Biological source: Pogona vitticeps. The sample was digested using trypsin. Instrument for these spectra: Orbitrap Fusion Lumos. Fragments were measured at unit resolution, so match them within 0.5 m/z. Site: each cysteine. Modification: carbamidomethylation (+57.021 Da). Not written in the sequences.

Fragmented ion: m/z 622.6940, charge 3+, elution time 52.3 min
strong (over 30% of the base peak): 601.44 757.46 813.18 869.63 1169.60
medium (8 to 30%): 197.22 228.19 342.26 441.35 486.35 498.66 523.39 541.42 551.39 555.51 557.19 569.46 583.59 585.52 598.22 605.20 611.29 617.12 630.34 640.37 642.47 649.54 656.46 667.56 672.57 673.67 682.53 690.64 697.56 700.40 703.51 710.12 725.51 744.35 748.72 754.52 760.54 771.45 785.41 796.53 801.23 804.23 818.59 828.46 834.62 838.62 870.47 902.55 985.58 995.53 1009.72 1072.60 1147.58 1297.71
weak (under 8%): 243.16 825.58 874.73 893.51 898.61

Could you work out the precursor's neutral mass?
1865.060 Da, from (m/z − 1.00728) × 3.

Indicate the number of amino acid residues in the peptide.
Residues: 17.

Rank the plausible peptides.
{"KIEVVKPSDLGVDLTPR": "very strong"}

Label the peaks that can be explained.
441.35: b8^2+
486.35: y4
541.42: a5
551.39: b5-H2O
555.51: b10^2+
569.46: b5
585.52: y11^2+
601.44: y5
617.12: precursor-H2O^3+
649.54: y12^2+
697.56: b6
700.40: y6
748.72: y14^2+
757.46: y7
813.18: y15^2+
869.63: y16^2+
985.58: y9
1072.60: y10
1169.60: y11
1297.71: y12